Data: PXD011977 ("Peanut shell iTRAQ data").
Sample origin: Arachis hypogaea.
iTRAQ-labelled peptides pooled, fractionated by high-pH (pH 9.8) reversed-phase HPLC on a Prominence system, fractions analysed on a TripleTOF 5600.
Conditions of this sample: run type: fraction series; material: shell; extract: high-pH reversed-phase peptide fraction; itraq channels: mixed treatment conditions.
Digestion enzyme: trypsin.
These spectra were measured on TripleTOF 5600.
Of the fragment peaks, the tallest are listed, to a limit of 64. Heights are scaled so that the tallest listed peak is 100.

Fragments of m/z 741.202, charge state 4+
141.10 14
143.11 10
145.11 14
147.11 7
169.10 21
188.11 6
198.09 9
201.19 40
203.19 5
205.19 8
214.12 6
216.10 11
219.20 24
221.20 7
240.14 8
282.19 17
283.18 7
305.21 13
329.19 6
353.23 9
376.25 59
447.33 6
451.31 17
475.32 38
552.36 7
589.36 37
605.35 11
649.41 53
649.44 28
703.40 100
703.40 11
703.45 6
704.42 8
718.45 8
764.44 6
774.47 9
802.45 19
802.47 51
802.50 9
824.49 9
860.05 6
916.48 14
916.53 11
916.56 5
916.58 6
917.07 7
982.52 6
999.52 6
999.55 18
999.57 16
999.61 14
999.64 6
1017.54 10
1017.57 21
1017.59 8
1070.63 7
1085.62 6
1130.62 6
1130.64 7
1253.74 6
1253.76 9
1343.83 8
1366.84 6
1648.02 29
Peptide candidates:
  (+304.21)-AVNNVNTIIAPALIGK(+304.21)DPTK(+304.21), 99%
Modifications: an iTRAQ 8-plex tag on the N-terminus, an iTRAQ 8-plex tag on K16 and an iTRAQ 8-plex tag on K20 | Explained intensity: 45% | Cleavages seen: 16 of 19 | Neutral mass: 2960.779 Da | Residues whose order the peaks leave open: P11-L13, G15-K16
Marked peaks:
141.10 14 ?
143.11 10 ?
145.11 14 ?
147.11 7 ?
169.10 21 ?
188.11 6 ?
198.09 9 ?
201.19 40 ?
203.19 5 ?
205.19 8 ?
214.12 6 ?
216.10 11 int NT
219.20 24 ?
221.20 7 ?
240.14 8 ?
282.19 17 ?
283.18 7 ?
305.21 13 tag ion
329.19 6 ?
353.23 9 ?
376.25 59 b1
447.33 6 a2
451.31 17 y1
475.32 38 b2
552.36 7 y2
589.36 37 b3
605.35 11 int GK(+304.21)D
649.41 53 y3
649.44 28 ?
703.40 100 ?
703.40 11 b4
703.45 6 ?
704.42 8 ?
718.45 8 ?
764.44 6 y4
774.47 9 a5
802.45 19 ?
802.47 51 b5
802.50 9 ?
824.49 9 ?
860.05 6 y11 2+
916.48 14 ?
916.53 11 b6
916.56 5 ?
916.58 6 y12 2+
917.07 7 ?
982.52 6 ?
999.52 6 ?
999.55 18 b7-H2O
999.57 16 ?
999.61 14 ?
999.64 6 ?
1017.54 10 ?
1017.57 21 b7
1017.59 8 ?
1070.63 7 ?
1085.62 6 ?
1130.62 6 ?
1130.64 7 b8
1253.74 6 ?
1253.76 9 y6
1343.83 8 ?
1366.84 6 y7
1648.02 29 y10